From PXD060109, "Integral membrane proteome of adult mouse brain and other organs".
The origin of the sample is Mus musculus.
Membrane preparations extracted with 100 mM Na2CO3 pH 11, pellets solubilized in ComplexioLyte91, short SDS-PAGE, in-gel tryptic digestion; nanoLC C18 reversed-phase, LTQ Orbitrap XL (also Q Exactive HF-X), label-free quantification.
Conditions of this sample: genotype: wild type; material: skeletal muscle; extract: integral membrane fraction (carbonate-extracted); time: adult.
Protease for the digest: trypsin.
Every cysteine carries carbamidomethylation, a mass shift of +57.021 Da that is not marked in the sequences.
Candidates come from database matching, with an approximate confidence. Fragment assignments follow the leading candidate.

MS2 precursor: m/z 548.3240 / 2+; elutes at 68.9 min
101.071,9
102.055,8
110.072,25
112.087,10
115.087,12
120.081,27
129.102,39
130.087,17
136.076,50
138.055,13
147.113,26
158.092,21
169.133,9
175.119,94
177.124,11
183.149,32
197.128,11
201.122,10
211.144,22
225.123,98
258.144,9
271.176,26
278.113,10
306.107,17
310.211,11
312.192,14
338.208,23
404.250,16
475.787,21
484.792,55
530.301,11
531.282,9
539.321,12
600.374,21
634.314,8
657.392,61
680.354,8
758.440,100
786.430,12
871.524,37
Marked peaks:
758.44 → y7
225.12 → b2
657.39 → y6
484.79 → y9²⁺
129.10 → y1-H2O
871.52 → y8
183.15 → internal PL-CO
147.11 → y1
338.21 → b3
211.14 → internal PL
600.37 → y5
475.79 → y9-H2O²⁺
130.09 → y1-NH3
404.25 → y3
312.19 → internal PLT
539.32 → precursor-H2O²⁺
197.13 → a2
310.21 → a3
258.14 → y2-H2O
102.06 → imm E
Peptide call: (fo)-VPLTGPVKEK (0.80); alternatively other (0.20)
Measured neutral mass: 1094.633 Da